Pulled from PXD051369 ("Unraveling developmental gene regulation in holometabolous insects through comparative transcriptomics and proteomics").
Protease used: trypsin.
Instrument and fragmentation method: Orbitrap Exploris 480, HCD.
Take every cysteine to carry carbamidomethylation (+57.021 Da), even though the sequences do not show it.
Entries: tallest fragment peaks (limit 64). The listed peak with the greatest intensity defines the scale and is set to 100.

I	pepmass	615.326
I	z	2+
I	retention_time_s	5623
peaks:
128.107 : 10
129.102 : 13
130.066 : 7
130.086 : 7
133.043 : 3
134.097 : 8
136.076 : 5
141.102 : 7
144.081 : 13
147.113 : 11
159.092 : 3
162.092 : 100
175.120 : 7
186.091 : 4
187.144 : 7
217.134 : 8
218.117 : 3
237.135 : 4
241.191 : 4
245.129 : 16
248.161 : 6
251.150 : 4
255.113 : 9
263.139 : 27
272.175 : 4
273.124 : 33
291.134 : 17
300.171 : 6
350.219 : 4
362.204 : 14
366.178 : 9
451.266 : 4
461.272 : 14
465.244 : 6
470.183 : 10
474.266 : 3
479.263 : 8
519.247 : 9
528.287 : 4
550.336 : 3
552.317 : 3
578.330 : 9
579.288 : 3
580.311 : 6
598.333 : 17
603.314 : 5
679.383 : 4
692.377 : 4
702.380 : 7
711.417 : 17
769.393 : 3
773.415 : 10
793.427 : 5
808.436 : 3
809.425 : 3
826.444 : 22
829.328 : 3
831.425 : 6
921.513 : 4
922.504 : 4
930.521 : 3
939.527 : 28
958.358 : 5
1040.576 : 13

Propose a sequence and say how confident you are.
1) [+42.0106]-FTLDLHVNTK	0.85

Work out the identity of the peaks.
129.102 [y1-H2O]; 130.086 [y1-NH3]; 147.113 [y1]; 162.092 [a1]; 237.135 [HV internal]; 248.161 [y2]; 251.150 [LH internal]; 263.139 [a2]; 273.124 [b2-H2O]; 291.134 [b2]; 350.219 [LHV internal]; 362.204 [y3]; 366.178 [DLH internal]; 461.272 [y4]; 465.244 [DLHV internal]; 479.263 [LDLH internal]; 519.247 [b4]; 598.333 [y5]; 711.417 [y6]; 769.393 [b6]; 808.436 [y7-H2O]; 826.444 [y7]; 921.513 [y8-H2O]; 922.504 [y8-NH3]; 939.527 [y8]; 1040.576 [y9]

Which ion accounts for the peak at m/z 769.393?
m/z 769.393: b6, the first 6 residues (FTLDLH), charge 1+.

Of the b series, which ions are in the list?
b2, b4 and b6.

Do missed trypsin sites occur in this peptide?
Zero.

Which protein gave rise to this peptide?
Apolipophorins (A0A8R2AHC4), residues 2116 to 2125 (not unique: other genes encoding it, 2).